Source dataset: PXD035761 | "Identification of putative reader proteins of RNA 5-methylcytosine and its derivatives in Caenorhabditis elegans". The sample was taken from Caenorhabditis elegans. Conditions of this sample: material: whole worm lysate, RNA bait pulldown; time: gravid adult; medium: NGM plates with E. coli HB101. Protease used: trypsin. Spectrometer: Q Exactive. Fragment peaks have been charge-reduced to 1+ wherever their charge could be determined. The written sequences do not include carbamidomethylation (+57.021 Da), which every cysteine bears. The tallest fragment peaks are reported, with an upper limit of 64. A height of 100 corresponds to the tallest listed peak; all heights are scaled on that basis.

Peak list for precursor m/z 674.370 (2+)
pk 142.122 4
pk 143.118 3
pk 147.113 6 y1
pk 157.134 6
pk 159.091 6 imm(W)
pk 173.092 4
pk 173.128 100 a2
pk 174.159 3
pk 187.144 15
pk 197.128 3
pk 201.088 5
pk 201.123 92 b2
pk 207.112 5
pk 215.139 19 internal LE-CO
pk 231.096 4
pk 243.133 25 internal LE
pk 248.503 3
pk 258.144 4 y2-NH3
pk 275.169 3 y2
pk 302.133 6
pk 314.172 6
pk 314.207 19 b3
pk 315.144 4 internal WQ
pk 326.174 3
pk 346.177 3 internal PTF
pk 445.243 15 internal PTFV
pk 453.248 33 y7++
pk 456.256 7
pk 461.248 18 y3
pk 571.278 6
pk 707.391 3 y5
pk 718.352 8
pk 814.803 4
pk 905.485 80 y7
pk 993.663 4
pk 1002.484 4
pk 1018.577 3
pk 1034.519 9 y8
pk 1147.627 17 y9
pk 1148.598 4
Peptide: SILEPTFVWQK
Probability correct: 99%
Modifications: none; Formula: C65H98N14O17; Share of listed intensity explained: 81%; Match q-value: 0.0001; From protein: Disorganized muscle protein 1 (dim-1, Q18066)